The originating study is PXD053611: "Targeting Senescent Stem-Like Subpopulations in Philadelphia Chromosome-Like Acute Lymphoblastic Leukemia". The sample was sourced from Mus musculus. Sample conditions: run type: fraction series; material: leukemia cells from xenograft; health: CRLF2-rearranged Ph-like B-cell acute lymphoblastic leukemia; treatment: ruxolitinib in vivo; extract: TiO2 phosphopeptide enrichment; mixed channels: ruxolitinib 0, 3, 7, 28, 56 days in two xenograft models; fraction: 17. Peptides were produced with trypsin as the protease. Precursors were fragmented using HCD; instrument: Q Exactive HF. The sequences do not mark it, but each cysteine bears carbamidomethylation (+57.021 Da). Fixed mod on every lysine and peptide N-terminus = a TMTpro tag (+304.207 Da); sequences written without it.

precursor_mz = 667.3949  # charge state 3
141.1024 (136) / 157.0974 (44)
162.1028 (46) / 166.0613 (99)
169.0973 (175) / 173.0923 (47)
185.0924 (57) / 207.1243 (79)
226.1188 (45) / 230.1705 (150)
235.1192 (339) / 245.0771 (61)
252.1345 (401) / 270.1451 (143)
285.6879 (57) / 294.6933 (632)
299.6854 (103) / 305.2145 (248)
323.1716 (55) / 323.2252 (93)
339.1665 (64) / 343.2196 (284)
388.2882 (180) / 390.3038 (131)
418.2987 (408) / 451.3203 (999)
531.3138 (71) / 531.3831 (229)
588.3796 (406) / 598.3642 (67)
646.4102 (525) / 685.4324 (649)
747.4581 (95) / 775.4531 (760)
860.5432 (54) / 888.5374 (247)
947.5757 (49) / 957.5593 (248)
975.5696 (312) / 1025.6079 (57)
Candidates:
1) LLDELSPATAPHK 99%
Molecular formula: C78[13C]14H152N18[15N]4O26
Calculated mass: 1999.1599 Da
Precursor mass error: +1.5 ppm
Explained intensity: 88%
Backbone bonds with an ion: 9 of 12
Taxon: Mus musculus
Order not fixed by the main ion series: P7-A10
What each peak is:
m/z 451.3203: y1
m/z 588.3796: y2
m/z 294.6933: y2²⁺
m/z 685.4324: y3
m/z 343.2196: y3²⁺
m/z 1025.6079: y7
m/z 418.2987: b1
m/z 531.3831: b2
m/z 646.4102: b3
m/z 775.4531: b4
m/z 888.5374: b5
m/z 975.5696: b6
m/z 957.5593: b6-H2O
m/z 390.3038: a1
m/z 747.4581: a4
m/z 860.5432: a5
m/z 947.5757: a6
m/z 141.1024: PA-CO internal
m/z 157.0974: SP-CO internal
m/z 169.0973: PA internal
m/z 173.0923: AT internal
m/z 185.0924: SP internal
m/z 207.1243: PH-CO internal
m/z 235.1192: PH internal
m/z 245.0771: DE internal
m/z 252.1345: PAT-H2O internal
m/z 270.1451: PAT internal
m/z 305.2145: whole tag